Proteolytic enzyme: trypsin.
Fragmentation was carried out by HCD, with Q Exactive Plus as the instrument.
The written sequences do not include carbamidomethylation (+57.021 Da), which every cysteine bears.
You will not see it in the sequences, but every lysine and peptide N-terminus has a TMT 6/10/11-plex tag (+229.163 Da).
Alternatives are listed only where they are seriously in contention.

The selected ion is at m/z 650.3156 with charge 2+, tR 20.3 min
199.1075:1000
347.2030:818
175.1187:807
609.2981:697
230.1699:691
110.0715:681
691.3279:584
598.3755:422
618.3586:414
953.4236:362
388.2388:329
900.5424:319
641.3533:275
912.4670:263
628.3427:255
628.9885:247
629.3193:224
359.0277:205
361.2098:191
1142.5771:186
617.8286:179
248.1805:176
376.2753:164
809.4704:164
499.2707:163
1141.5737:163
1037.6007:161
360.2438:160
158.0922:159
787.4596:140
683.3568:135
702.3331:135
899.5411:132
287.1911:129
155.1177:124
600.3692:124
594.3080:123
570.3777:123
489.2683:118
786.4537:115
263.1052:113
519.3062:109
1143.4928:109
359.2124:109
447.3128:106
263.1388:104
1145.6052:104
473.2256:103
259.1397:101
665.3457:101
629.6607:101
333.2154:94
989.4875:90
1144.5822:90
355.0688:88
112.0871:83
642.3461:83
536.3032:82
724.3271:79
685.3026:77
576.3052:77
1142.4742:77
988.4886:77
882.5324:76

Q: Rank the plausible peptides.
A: MQSN(deam)FDATR, probability 99%

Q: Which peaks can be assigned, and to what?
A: immonium R-NH3 (112.0871) | y1-NH3 (158.0922) | y1 (175.1187) | intact tag (230.1699) | y2-NH3 (259.1397) | a1 (333.2154) | y3 (347.2030) | b1 (361.2098) | b2 (489.2683) | b3 (576.3052) | y5 (609.2981) | b4 (691.3279) | y6 (724.3271) | b6 (953.4236)

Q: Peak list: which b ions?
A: b1, b2, b3, b4 and b6.

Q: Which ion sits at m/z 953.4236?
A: The annotation at m/z 953.4236 is b6, which stands for the first 6 residues (MQSNFD), charge 1+.

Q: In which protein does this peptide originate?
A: Polyribonucleotide nucleotidyltransferase (pnp, A0ABX6NLN8), residues 1 to 9.